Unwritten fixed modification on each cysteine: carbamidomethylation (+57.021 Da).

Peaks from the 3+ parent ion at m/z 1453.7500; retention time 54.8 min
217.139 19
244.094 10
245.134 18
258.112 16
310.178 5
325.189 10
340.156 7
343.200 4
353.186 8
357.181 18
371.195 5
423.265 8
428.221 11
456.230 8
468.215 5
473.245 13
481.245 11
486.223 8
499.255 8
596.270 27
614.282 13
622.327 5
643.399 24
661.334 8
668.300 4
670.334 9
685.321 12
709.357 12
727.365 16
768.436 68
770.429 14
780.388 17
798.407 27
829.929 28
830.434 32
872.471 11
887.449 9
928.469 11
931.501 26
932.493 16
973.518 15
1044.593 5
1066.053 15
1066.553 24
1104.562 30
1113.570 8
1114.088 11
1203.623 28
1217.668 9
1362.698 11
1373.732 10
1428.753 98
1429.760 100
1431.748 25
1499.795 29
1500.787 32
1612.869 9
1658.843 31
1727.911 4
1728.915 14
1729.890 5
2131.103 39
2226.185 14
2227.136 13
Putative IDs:
* [Acetyl]-AAKTIADIIRTCLGPKSMMKMLLDPMGGIVMTNDGNAILR 60%
Fragment ions:
217.139 19 unassigned
244.094 10 unassigned
245.134 18 unassigned
258.112 16 unassigned
310.178 5 unassigned
325.189 10 unassigned
340.156 7 unassigned
343.200 4 unassigned
353.186 8 unassigned
357.181 18 unassigned
371.195 5 unassigned
423.265 8 unassigned
428.221 11 y8-NH3²⁺
456.230 8 PMGGI internal
468.215 5 unassigned
473.245 13 unassigned
481.245 11 unassigned
486.223 8 unassigned
499.255 8 unassigned
596.270 27 unassigned
614.282 13 unassigned
622.327 5 unassigned
643.399 24 y6
661.334 8 unassigned
668.300 4 unassigned
670.334 9 unassigned
685.321 12 unassigned
709.357 12 unassigned
727.365 16 unassigned
768.436 68 unassigned
770.429 14 unassigned
780.388 17 unassigned
798.407 27 unassigned
829.929 28 y16²⁺
830.434 32 y16²⁺ 13C
872.471 11 y8
887.449 9 y17²⁺
928.469 11 unassigned
931.501 26 unassigned
932.493 16 unassigned
973.518 15 y9
1044.593 5 unassigned
1066.053 15 y20²⁺
1066.553 24 y20²⁺ 13C
1104.562 30 y10
1113.570 8 unassigned
1114.088 11 unassigned
1203.623 28 y11
1217.668 9 unassigned
1362.698 11 unassigned
1373.732 10 y13
1428.753 98 unassigned
1429.760 100 unassigned
1431.748 25 unassigned
1499.795 29 unassigned
1500.787 32 unassigned
1612.869 9 unassigned
1658.843 31 y16
1727.911 4 unassigned
1728.915 14 unassigned
1729.890 5 unassigned
2131.103 39 y20
2226.185 14 unassigned
2227.136 13 unassigned

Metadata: Source species: Homo sapiens. Fragmentation | HCD.